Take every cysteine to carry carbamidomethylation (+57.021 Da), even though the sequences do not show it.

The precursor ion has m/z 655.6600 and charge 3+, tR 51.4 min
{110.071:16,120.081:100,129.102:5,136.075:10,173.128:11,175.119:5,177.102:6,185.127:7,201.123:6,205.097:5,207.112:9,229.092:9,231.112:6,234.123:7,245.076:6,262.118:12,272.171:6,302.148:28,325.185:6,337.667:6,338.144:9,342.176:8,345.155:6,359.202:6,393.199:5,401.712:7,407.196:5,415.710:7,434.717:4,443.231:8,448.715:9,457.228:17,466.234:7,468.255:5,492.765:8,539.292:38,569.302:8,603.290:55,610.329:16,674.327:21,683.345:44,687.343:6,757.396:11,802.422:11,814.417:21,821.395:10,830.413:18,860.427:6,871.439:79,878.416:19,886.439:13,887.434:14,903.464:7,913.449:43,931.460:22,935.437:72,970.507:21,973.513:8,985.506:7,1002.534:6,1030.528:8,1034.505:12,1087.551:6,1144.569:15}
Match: PRDVTNFTVGGFAPM[Oxidation]SPR
Match confidence: 99%
Chemical formula: C86H133N25O26S
Calculated mass: 1963.9574 Da
Error: +0.4 ppm
Intensity explained: 82%
Neutral mass: 1963.958 Da
Peak annotations: 120.081 -> F immonium | 173.128 -> int(VT-CO) | 175.119 -> y1 | 177.102 -> int(GF-CO) | 201.123 -> int(VT) | 205.097 -> int(GF) | 234.123 -> int(NF-CO) | 262.118 -> int(NF) | 272.171 -> y2 | 302.148 -> y5++ | 337.667 -> y6++ | 342.176 -> b6++ | 359.202 -> y3 | 407.196 -> b7-NH3++ | 415.710 -> b7++ | 457.228 -> b8-H2O++ | 466.234 -> b8++ | 468.255 -> b4 | 539.292 -> y5-CH4SO | 569.302 -> b5 | 603.290 -> y5 | 610.329 -> y6-CH4SO | 674.327 -> y6 | 683.345 -> b6 | 757.396 -> y7-CH4SO | 802.422 -> a7 | 814.417 -> y8-CH4SO | 821.395 -> y7 | 830.413 -> b7 | 871.439 -> y9-CH4SO | 878.416 -> y8 | 903.464 -> a8 | 913.449 -> b8-H2O | 931.460 -> b8 | 935.437 -> y9 | 970.507 -> y10-CH4SO | 1002.534 -> a9 | 1030.528 -> b9 | 1034.505 -> y10 | 1087.551 -> b10 | 1144.569 -> b11

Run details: The sample was sourced from Homo sapiens. Conditions of this sample: strain: HEK293; material: cells; method: SILAC labelling; fraction: 12. Enzymatic digestion was performed using trypsin. Fragmentation type: HCD.